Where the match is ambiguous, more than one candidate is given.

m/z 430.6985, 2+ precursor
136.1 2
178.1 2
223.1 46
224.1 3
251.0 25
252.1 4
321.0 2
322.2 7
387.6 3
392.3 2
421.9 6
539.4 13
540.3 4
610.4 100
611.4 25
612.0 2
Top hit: YSANFMK
Reliability: probable
Modifications: none
Precursor error: -8.6 ppm
Share of listed intensity explained: 92%
Bond coverage: 2 of 6
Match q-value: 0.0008
Protein: Zinc finger protein 548 (ZNF548, Q8NEK5)
Location: 236-242
Neutral mass: 859.382 Da
Stretches of unproven order: Y1-S2, N4-K7
Interpreted peaks:
mz,ion
539.4,y4
610.4,y5
251.0,b2
322.2,b3
223.1,a2
421.9,precursor-H2O++
540.3,y4 iso1
611.4,y5 iso1

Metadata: The sample is from Homo sapiens. Protease: trypsin. Peptides were fragmented with CID and the spectra were recorded on LTQ Orbitrap Velos. Fragments were measured at unit resolution, so match them within 0.5 m/z.